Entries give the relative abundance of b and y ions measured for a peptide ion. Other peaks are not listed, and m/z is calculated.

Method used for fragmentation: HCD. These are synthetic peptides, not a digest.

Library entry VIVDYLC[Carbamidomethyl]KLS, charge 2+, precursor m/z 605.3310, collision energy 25
106.050 5 y1
213.160 100 b2
219.134 7 y2
312.228 14 b3
347.229 12 y3
392.207 2 y6++
427.255 11 b4
449.721 1 y7++
496.268 20 b8++
499.255 14 y8++
507.260 23 y4
552.810 6 b9++
555.797 2 y9++
590.318 10 b5
620.344 19 y5
703.403 10 b6
783.407 21 y6
863.433 15 b7
898.434 47 y7
991.528 24 b8
997.502 100 y8
1104.612 5 b9
1110.586 6 y9

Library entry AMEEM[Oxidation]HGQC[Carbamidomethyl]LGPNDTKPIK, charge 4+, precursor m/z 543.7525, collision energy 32
147.113 37 y1
203.085 49 b2
260.197 7 y2
293.700 10 y5++
332.127 5 b3
357.250 70 y3
408.235 4 y7++
456.761 93 y8++
465.676 4 b8++
485.272 69 y9++
485.345 13 y4
541.814 10 y10++
545.691 4 b9++
571.280 9 y15+++
586.392 30 y5
614.294 9 y16+++
621.829 6 y11++
657.308 21 y17+++
701.419 25 y6
714.369 10 y13++
782.899 8 y14++
815.462 33 y7
856.416 5 y15++
912.515 63 y8
969.536 100 y9
1082.620 9 y10

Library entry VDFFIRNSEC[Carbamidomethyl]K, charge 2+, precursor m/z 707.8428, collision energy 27
147.113 10 y1
215.103 9 b2
307.143 43 y2
362.171 11 b3
436.186 2 y3
453.727 1 y7++
490.253 1 b8++
509.239 4 b4
523.218 2 y4
527.261 6 y8++
554.775 1 b9++
600.795 100 y9++
622.324 1 b5
634.790 1 b10++
637.261 4 y5
658.309 20 y10++
778.425 3 b6
793.362 9 y6
892.468 2 b7
906.446 7 y7
979.500 3 b8
1053.515 6 y8
1108.542 25 b9
1200.583 4 y9
1268.573 7 b10
1315.610 2 y10

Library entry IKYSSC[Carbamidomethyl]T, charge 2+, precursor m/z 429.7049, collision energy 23
120.066 76 y1
242.186 42 b2
280.096 40 y2
367.128 13 y3
405.250 14 b3
492.282 14 b4
579.314 16 b5
617.224 28 y5
739.344 29 b6
745.319 100 y6

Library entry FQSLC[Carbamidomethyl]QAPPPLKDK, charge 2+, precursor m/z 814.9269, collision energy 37
147.113 14 y1
262.140 12 y2
276.134 43 b2
363.166 24 b3
390.235 11 y3
600.372 22 y5
697.424 73 y6
764.340 3 b6
794.477 100 y7
865.514 19 y8
1029.482 4 b9
1153.603 10 y10
1353.719 9 y12

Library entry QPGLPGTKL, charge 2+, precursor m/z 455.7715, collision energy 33
132.102 11 y1
226.119 2 b2
258.163 14 y5++
260.197 21 y2
361.245 7 y3
390.224 15 b8++
391.742 2 y8++
418.266 11 y4
515.319 100 y5
628.403 2 y6
685.424 8 y7
779.441 3 b8
782.477 2 y8

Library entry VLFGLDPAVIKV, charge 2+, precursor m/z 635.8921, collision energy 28
118.086 1 y1
213.160 64 b2
246.181 26 y2
313.715 2 y6++
359.265 12 y3
360.228 5 b3
417.250 7 b4
427.771 1 y8++
458.334 3 y4
529.371 1 y5
529.816 23 y10++
577.353 1 b11++
586.358 4 y11++
626.424 60 y6
645.361 5 b6
741.451 26 y7
813.451 18 b8
854.535 13 y8
911.556 60 y9
1025.603 3 b10
1058.625 100 y10
1171.708 5 y11

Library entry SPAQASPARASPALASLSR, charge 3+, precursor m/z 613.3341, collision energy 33
175.119 8 y1
185.092 3 b2
256.129 5 b3
262.151 1 y2
375.235 1 y3
384.188 3 b4
455.225 3 b5
462.267 6 y4
469.246 5 b10++
646.388 3 y6
648.873 2 y13++
692.389 100 y14++
727.907 2 y15++
791.937 88 y16++
832.442 2 b18++
901.510 3 y9

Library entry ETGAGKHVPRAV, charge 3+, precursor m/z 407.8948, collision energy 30
118.086 1 y1
189.123 1 y2
221.642 5 y4++
231.098 2 b2
271.176 1 y5++
339.706 14 y6++
345.224 2 y3
403.753 2 y7++
432.264 14 y8++
442.277 100 y4
467.783 8 y9++
496.293 45 y10++
517.281 1 b10++
541.346 18 y5
544.273 1 b6
546.817 9 y11++
552.799 1 b11++
678.405 15 y6
681.331 1 b7
806.500 1 y7
863.521 1 y8

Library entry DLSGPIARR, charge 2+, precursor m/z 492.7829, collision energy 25
175.119 9 y1
229.118 8 b2
306.701 3 y5++
316.150 2 b3
335.211 6 y6++
378.727 11 y7++
435.269 100 y8++
612.394 3 y5
669.415 2 y6
756.448 5 y7
810.447 7 b8

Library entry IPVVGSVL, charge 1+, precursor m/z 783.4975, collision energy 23
211.144 5 b2
231.170 1 y2
310.213 15 b3
318.202 1 y3
375.224 1 y4
409.281 37 b4
466.302 18 b5
474.292 43 y5
553.334 30 b6
573.361 3 y6
652.403 100 b7
670.413 23 y7

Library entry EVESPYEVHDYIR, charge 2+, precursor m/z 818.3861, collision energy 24
175.119 22 y1
229.118 34 b2
358.161 23 b3
445.193 17 b4
451.266 15 y3
596.293 81 y9++
639.809 62 y10++
703.352 43 y5
704.331 50 y11++
753.865 15 y12++
802.421 34 y6
834.352 14 b7
931.463 16 y7
1191.579 100 y9
1278.611 35 y10
1407.654 40 y11

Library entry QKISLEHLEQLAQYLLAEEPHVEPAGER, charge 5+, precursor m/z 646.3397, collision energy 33
175.119 15 y1
181.095 2 y3++
447.725 18 y8++
457.277 2 b4
464.261 3 b12+++
496.251 75 y9++
506.947 3 b13+++
529.273 31 y5
539.798 8 b9++
560.773 6 y10++
603.828 46 b10++
625.294 25 y11++
636.987 3 y17+++
658.315 30 y6
660.370 48 b11++
660.370 48 b17+++
660.813 73 y12++
695.888 46 b12++
703.384 7 b18+++
717.355 100 y13++
717.367 100 y19+++
757.384 27 y7
759.917 66 b13++
773.897 25 y14++
824.436 4 b21+++
836.462 6 b7
841.449 31 b14++
855.428 15 y15++
894.443 8 y8
897.991 7 b15++
949.547 6 b8
991.496 28 y9
1078.589 5 b9

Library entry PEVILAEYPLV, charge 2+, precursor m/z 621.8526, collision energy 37
118.086 8 y1
227.103 69 b2
231.170 23 y2
326.171 100 b3
328.223 60 y3
439.255 51 b4
552.339 28 b5
623.376 35 b6
752.419 48 b7
915.482 11 b8